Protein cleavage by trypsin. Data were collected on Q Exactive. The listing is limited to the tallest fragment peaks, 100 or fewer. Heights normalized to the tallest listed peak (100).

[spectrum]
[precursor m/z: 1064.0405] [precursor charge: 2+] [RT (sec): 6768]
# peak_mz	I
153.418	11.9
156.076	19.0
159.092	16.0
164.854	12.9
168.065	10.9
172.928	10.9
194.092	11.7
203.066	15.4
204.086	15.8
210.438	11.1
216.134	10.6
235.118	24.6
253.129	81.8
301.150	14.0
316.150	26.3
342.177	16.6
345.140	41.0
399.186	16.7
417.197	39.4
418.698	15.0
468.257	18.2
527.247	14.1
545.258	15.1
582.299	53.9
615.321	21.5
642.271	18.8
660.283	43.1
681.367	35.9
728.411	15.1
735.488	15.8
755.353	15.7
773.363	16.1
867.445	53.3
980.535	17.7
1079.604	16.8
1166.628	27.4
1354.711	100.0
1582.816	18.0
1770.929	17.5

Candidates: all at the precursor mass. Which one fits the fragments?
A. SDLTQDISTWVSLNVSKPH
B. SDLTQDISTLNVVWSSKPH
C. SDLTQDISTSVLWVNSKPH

Answer: C (SDLTQDISTSVLWVNSKPH).

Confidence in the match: 0.99
Fragment matches: 156.076 y1 | 253.129 y2 | 468.257 y4 | 582.299 y5 | 681.367 y6 | 867.445 y7 | 980.535 y8 | 1079.604 y9 | 1166.628 y10 | 1354.711 y12 | 1582.816 y14 | 203.066 b2 | 316.150 b3 | 417.197 b4 | 545.258 b5 | 660.283 b6 | 773.363 b7 | 235.118 y2-H2O | 399.186 b4-H2O | 527.247 b5-H2O | 642.271 b6-H2O | 755.353 b7-H2O | 216.134 int(SK) | 301.150 int(VNS) | 345.140 int(TQD) | 159.092 immonium W